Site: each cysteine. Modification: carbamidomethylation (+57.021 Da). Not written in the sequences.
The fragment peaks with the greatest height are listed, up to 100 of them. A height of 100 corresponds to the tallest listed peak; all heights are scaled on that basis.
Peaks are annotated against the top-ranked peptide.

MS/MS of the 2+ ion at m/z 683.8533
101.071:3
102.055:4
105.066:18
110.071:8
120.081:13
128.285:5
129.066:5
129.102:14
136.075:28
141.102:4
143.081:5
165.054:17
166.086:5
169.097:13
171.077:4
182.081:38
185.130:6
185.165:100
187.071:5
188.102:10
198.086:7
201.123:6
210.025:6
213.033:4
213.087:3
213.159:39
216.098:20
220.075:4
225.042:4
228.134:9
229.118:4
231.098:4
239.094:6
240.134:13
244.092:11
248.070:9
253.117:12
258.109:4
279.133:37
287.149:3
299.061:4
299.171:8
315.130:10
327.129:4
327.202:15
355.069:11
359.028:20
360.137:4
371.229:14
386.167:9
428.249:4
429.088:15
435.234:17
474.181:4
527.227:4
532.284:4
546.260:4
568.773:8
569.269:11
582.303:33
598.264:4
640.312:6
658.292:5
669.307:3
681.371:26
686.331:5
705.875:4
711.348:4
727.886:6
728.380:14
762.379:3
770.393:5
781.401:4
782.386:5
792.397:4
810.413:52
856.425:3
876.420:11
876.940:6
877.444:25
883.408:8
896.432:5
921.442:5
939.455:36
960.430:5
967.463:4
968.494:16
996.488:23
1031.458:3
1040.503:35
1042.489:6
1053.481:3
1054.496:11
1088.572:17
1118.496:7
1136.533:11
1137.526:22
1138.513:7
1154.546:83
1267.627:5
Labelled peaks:
102.055	immonium E
120.081	immonium F
136.075	immonium Y
182.081	y1
185.165	a2
188.102	internal NT-CO
198.086	internal NT-H2O
201.123	internal EV-CO
213.087	internal TE-H2O
213.159	b2
216.098	internal NT
228.134	internal IN
229.118	internal EV
231.098	internal TE
279.133	y2
327.202	b3
360.137	internal TEE
428.249	b4
435.234	y3
474.181	internal NTEE
532.284	internal EVFR
568.773	y9-H2O²⁺
569.269	y9-NH3²⁺
582.303	y4
669.307	b6-NH3
681.371	y5
686.331	b6
792.397	y6-H2O
810.413	y6
921.442	y7-H2O
939.455	y7
1040.503	y8
1088.572	b9
1136.533	y9-H2O
1137.526	y9-NH3
1154.546	y9
1267.627	y10
Candidate: VINTEEVFRPY (high, 99%)
Mods: none | Theoretical neutral mass: 1365.6929 Da | Matched intensity: 59% | Source protein: DNA-dependent protein kinase catalytic subunit (PRKDC, P78527) | Position in protein: 2150-2160

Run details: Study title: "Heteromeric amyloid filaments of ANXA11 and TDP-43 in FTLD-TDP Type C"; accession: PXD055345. The sample material stems from Homo sapiens. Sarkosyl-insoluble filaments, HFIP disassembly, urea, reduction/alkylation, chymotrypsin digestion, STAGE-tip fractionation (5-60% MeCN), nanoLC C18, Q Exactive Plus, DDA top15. The sample: material: prefrontal cortex, sarkosyl-insoluble filament extract; clinical group: FTLD-TDP type C; extract: sarkosyl-insoluble, chymotrypsin digest; fraction: 4. Proteins were subjected to digestion with chymotrypsin. MS instrument: Q Exactive Plus | fragmentation: HCD.